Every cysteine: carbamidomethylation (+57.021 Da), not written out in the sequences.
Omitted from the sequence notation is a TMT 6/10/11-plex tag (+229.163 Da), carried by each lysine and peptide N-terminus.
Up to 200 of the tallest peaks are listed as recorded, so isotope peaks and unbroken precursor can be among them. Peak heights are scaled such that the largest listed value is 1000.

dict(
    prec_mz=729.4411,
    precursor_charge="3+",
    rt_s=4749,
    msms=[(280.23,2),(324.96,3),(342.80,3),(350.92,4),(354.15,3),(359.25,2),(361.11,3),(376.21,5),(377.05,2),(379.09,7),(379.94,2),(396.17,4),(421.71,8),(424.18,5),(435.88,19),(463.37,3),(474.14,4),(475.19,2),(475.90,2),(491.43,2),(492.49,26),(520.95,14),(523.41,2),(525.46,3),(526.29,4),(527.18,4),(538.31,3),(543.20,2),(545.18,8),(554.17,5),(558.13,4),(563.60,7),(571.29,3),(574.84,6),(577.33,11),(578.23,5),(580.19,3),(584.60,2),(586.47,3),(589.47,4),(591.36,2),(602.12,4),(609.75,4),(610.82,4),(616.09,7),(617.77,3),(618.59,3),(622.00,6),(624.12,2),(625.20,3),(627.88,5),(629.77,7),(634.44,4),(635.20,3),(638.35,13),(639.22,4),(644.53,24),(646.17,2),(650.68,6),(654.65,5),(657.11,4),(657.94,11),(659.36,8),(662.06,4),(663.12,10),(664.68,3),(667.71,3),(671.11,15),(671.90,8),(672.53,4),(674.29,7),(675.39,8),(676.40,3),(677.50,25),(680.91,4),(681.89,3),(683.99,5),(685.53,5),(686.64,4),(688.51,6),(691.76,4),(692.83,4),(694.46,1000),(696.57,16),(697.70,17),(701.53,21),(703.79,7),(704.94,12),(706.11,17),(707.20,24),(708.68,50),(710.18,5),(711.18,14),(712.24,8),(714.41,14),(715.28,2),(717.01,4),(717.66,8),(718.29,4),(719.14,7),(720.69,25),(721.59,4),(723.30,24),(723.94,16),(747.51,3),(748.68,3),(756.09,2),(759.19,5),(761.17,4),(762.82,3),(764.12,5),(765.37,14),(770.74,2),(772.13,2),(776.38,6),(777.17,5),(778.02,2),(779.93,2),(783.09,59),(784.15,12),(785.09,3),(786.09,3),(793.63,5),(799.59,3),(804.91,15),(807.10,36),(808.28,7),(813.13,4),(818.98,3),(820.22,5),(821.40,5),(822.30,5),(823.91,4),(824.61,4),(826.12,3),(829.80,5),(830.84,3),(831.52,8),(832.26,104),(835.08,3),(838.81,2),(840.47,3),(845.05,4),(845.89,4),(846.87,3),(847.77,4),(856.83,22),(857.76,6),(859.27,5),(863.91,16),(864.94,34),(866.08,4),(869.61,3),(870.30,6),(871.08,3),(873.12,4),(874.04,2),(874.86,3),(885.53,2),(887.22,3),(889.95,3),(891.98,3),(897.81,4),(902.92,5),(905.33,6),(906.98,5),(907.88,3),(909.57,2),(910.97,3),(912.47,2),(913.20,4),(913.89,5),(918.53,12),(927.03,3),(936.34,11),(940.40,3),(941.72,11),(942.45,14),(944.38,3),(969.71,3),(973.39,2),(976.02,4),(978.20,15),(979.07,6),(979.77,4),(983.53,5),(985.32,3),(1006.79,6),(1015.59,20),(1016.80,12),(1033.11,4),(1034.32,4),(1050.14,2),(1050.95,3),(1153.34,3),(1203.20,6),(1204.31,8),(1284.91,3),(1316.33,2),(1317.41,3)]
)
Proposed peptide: KLGILGLCNTLAIEGR, probability 0.85
Modifications: only the fixed ones
Theoretical neutral mass: 2185.3022 Da
Mass error: -0.4 ppm
Explained intensity: 2%
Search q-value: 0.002
From protein: Peroxisomal multifunctional enzyme type 2 (Hsd17b4, P51660)
Residues: 168-183
Termini: one end was not made by the enzyme
Order taken from the database: K1-L5, G6-A12, I13-R16
Identified fragments:
- 492.49: b5++
- 856.83: b12++

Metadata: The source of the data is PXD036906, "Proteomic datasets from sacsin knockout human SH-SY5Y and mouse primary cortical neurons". Derived from Mus musculus. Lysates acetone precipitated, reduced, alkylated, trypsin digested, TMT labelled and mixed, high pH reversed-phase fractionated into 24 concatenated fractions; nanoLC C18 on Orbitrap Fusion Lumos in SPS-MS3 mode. Protease used: trypsin. The method of fragmentation was CID. Fragment masses are of low resolution, good to about 0.5 m/z.